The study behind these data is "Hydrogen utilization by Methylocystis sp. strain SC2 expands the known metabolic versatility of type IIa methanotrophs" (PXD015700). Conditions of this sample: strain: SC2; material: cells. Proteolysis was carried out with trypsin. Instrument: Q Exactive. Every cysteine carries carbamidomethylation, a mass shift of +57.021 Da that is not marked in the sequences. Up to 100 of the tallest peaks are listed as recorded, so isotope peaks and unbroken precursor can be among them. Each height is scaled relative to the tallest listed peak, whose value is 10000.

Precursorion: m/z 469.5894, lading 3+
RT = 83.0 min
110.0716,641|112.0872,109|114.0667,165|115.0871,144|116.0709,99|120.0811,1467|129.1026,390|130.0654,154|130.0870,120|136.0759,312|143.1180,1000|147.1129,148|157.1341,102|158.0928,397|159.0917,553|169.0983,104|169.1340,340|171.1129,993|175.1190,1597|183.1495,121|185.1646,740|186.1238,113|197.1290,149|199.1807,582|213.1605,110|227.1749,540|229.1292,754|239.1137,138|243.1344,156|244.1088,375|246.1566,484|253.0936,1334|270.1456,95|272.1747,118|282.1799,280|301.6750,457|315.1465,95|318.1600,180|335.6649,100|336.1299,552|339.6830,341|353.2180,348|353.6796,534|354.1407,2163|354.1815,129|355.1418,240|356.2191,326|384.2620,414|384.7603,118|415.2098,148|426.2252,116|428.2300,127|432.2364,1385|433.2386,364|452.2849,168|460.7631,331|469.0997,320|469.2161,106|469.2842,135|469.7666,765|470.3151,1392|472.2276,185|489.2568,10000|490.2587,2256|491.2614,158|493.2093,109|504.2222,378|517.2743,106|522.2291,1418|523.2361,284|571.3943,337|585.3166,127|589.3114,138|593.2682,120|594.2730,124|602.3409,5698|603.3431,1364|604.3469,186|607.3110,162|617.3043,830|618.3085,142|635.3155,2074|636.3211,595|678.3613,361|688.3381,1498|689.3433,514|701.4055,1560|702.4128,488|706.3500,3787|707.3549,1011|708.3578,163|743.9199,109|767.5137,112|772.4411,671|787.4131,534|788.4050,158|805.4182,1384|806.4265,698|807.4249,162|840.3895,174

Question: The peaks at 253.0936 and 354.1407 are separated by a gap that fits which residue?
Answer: It works out to 101.0471, which fits threonine (T) (residue mass 101.0477).

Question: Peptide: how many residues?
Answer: 13 amino acid residues.

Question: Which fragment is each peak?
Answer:
489.2568  y4
602.3409  y5
706.3500  b7
490.2587  y4 isotope
354.1407  b3
635.3155  b6
175.1190  y1
701.4055  y6
688.3381  b7-18
522.2291  b5
432.2364  y3
805.4182  b8
603.3431  y5 isotope
253.0936  b2
707.3549  b7 isotope
143.1180  internal-AV-28
171.1129  internal-AV
617.3043  b6-18
229.1292  y2-17
185.1646  internal-VL-28
806.4265  b8 isotope
772.4411  y7
110.0716  immonium H
636.3211  b6 isotope
159.0917  immonium W
336.1299  b3-18
353.6796  b7^2
787.4131  b8-18
689.3433  b7-18 isotope
702.4128  y6 isotope
246.1566  y2
301.6750  y5^2
158.0928  y1-17
504.2222  b5-18
244.1088  internal-GW
433.2386  y3 isotope
678.3613  a7
353.2180  internal-PALA
523.2361  b5 isotope
282.1799  internal-PAL
355.1418  b3 isotope
604.3469  y5 2nd isotope
472.2276  y4-17
318.1600  b6^2
452.2849  internal-PALAV
708.3578  b7 2nd isotope
807.4249  b8 2nd isotope
491.2614  y4 2nd isotope
415.2098  y3-17
618.3085  b6-18 isotope
239.1137  internal-HT
354.1815  b7^2 isotope
428.2300  internal-LGWA
585.3166  y5-17
213.1605  internal-VL
112.0872  immonium R-17
169.0983  internal-PA
270.1456  internal-TPA
315.1465  internal-GWA

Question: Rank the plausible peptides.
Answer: DHTPALAVLGWAR
Reliability: 99%

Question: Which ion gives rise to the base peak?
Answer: m/z 489.2568 is due to y4, that is, the last 4 residues (GWAR), charge 1+.

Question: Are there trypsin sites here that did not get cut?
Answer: No, none.

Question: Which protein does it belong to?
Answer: Transcriptional regulator (F7D13_11610, A0ABX6EIP0, Methylocystis rosea), residues 200 to 212 (shared; other genes: 1).